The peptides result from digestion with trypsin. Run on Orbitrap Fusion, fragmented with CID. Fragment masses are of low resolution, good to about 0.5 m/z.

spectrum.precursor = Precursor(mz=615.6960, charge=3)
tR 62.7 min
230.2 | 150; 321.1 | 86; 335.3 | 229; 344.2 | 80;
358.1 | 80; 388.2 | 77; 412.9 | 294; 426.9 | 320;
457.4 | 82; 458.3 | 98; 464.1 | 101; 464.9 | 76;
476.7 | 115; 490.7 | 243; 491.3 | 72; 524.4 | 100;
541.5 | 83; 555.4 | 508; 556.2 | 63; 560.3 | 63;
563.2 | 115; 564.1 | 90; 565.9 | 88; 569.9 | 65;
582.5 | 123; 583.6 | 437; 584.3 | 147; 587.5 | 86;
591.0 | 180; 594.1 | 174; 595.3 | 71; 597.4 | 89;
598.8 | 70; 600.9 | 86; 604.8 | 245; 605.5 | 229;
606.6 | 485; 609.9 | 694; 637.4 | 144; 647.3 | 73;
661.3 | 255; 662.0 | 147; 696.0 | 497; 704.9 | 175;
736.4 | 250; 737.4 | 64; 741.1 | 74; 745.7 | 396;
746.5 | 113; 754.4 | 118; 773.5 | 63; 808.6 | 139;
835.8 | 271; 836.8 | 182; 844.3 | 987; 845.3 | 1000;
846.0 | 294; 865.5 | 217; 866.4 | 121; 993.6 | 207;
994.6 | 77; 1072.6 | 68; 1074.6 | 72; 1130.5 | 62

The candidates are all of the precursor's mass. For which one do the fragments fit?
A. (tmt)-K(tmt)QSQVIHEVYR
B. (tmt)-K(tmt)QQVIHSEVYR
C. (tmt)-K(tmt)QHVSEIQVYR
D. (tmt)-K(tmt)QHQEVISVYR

(tmt)-K(tmt)QHQEVISVYR, listed as D.

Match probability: 0.99
Ions assigned: 609.9 [precursor-H2O(3+)] | 555.4 [b(5)(2+)] | 696.0 [b(8)-H2O(2+)] | 745.7 [b(9)-H2O(2+)] | 426.9 [b(3)(2+)] | 661.3 [b(7)(2+)] | 736.4 [y(6)] | 604.8 [b(6)(2+)] | 865.5 [y(7)] | 993.6 [y(8)] | 704.9 [b(8)(2+)] | 637.4 [y(5)] | 866.4 [y(7)+i] | 754.4 [b(9)(2+)] | 524.4 [y(4)] | 565.9 [y(9)(2+)] | 587.5 [b(1)] | 321.1 [y(2)-NH3] | 994.6 [y(8)+i] | 737.4 [y(6)+i] | 1130.5 [y(9)]